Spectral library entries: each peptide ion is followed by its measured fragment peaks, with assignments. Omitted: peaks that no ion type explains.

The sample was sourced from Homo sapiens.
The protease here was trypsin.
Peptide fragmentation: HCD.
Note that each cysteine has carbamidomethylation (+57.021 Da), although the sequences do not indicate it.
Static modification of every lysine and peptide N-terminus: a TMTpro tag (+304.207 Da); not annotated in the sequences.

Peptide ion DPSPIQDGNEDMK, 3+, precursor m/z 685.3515
-----
1. 1112.527|7 "y(7)"
2. 826.430|10 "y(4)"
3. 814.461|31 "b(5)"
4. 786.467|22 "a(5)"
5. 697.387|33 "y(3)"
6. 604.326|100 "b(3)"
7. 586.316|68 "b(3)-H2O"
8. 582.361|49 "y(2)"
9. 576.331|16 "a(3)"
10. 517.296|9 "b(2)"
11. 451.321|84 "y(1)"
12. 420.242|70 "b(1)"
13. 339.202|8 "internal-PIQ"
14. 305.215|23 "cleaved tag"
15. 301.114|7 "internal-QDG"
16. 244.092|13 "internal-QD"
17. 211.144|8 "internal-PI"
18. 183.149|22 "internal-PI-CO"
-----
Certainty: 99%

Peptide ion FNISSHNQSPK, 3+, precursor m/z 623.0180
-----
1. 990.538|3 "b(6)"
2. 962.544|4 "a(6)"
3. 877.507|9 "y(5)"
4. 860.482|4 "y(5)-NH3"
5. 853.475|39 "b(5)"
6. 835.466|24 "b(5)-H2O"
7. 825.480|7 "a(5)"
8. 766.444|27 "b(4)"
9. 763.465|7 "y(4)"
10. 748.432|8 "b(4)-H2O"
11. 746.438|9 "y(4)-NH3"
12. 679.410|23 "b(3)"
13. 651.416|8 "a(3)"
14. 635.407|26 "y(3)"
15. 616.821|7 "b(8)++"
16. 566.327|32 "b(2)"
17. 552.792|21 "b(7)++"
18. 548.374|78 "y(2)"
19. 495.771|10 "b(6)++"
20. 486.765|7 "b(6)-H2O++"
21. 452.285|10 "b(1)"
22. 451.322|24 "y(1)"
23. 305.216|8 "cleaved tag"
24. 274.691|6 "y(2)++"
25. 252.109|8 "internal-HN"
26. 243.109|5 "internal-NQ"
27. 225.098|5 "internal-SH"
28. 197.103|6 "internal-SH-CO"
29. 110.071|100 "imm H"
-----
Certainty: 99%

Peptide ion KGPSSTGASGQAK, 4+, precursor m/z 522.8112
-----
1. 719.910|11 "b(10)++"
2. 707.437|7 "y(4)"
3. 691.400|19 "b(9)++"
4. 690.410|8 "y(4)-NH3"
5. 650.415|7 "y(3)"
6. 647.885|49 "b(8)++"
7. 633.389|16 "y(3)-NH3"
8. 612.366|96 "b(7)++"
9. 603.361|12 "b(7)-H2O++"
10. 583.856|25 "b(6)++"
11. 574.850|7 "b(6)-H2O++"
12. 533.332|24 "b(5)++"
13. 489.815|40 "b(4)++"
14. 480.810|6 "b(4)-H2O++"
15. 451.320|100 "y(1)"
16. 397.773|33 "b(2)++"
17. 369.262|9 "b(1)++"
18. 305.215|10 "cleaved tag"
19. 273.119|7 "internal-SGQ"
20. 261.682|6 "y(2)++"
21. 226.164|8 "y(1)++"
22. 186.087|18 "internal-GQ"
23. 159.076|6 "internal-TG"
24. 155.081|11 "internal-GP"
25. 145.061|22 "internal-SG"
26. 117.066|9 "internal-SG-CO"
-----
Certainty: 99%